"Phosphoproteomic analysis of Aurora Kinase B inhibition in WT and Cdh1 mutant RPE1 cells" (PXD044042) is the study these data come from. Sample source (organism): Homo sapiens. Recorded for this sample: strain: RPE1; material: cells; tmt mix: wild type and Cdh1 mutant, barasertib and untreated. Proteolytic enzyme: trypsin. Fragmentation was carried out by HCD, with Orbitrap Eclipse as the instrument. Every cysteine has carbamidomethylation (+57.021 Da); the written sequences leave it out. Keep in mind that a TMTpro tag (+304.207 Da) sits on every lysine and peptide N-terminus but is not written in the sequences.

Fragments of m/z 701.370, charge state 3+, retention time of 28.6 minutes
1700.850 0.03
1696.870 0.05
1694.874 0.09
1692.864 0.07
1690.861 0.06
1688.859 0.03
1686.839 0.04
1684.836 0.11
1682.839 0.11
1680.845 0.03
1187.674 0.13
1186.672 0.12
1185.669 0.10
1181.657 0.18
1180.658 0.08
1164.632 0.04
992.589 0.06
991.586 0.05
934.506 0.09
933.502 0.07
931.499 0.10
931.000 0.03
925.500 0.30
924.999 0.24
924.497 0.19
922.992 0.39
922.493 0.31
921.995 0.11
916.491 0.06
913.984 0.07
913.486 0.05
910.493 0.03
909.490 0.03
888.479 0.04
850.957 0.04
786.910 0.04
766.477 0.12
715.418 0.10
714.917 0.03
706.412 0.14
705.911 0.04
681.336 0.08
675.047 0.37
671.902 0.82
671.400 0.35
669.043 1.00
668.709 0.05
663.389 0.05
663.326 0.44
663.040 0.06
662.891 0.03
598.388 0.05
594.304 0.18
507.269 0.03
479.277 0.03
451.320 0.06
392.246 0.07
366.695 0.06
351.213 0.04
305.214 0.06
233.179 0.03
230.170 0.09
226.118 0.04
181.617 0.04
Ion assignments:
y1 451.320
y2 598.388
y4 766.477
y6 991.586
y9(2+) 671.400
b1 392.246
b2 479.277
b3 594.304
y9-NH3(2+) 662.891
y10-H3PO4(2+) 705.911
b4-H3PO4 663.326
b7-H3PO4(2+) 507.269
prec-H3PO4(3+) 668.709
whole tag 305.214
y9-NH3(2+) isotope 663.389
y6 isotope 992.589
Call: SSDS[+79.9663]PPRPQPAFK
Reliability: 0.99
Mods: phosphorylation on S4 | Bonds covered: 8 of 12 | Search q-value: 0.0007 | Protein: Reticulon-4 (RTN4, Q9NQC3) | Residues: 12-24 | Species: Homo sapiens | Peptide ends: one end was not made by the enzyme | Order taken from the database: P5-R7, P8-Q9, P10-A11